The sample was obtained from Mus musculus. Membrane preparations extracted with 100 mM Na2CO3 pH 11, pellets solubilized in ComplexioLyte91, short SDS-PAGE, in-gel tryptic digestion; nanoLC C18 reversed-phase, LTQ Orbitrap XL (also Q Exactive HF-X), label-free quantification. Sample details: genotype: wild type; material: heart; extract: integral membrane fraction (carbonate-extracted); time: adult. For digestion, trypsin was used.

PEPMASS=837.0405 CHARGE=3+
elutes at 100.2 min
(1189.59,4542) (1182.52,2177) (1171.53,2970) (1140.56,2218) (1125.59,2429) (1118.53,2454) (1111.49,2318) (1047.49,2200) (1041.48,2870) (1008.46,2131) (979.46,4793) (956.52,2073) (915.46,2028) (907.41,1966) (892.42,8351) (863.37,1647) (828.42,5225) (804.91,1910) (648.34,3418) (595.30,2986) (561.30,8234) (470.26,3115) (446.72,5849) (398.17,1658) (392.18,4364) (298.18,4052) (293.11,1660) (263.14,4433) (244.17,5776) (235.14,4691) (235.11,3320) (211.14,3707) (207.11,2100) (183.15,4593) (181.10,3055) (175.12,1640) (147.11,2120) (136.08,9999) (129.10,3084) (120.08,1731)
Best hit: YAYFN[+0.9840]GC[+57.0215]SSPTAPLSPM[+15.9949]SPPGYK (confidence 75%) / YAYFN[+0.9840]GC[+57.0215]SSPTAPLSP[+15.9949]MSPPGYK (confidence 5%)
Neutral mass: 2508.100 Da
Annotation under the best match: imm F = 120.08; y1-H2O+ = 129.10; imm Y = 136.08; y1+ = 147.11; PL-CO internal = 183.15; a2+ = 207.11; PL internal = 211.14; b2+ = 235.11; PLS internal = 298.18; b3+ = 398.17; y8++ = 446.72; y5+ = 561.30; y11++ = 595.30; y6+ = 648.34; y8-CH4SO+ = 828.42; y8+ = 892.42; y9-CH4SO+ = 915.46; y9+ = 979.46; y11-CH4SO+ = 1125.59; y11+ = 1189.59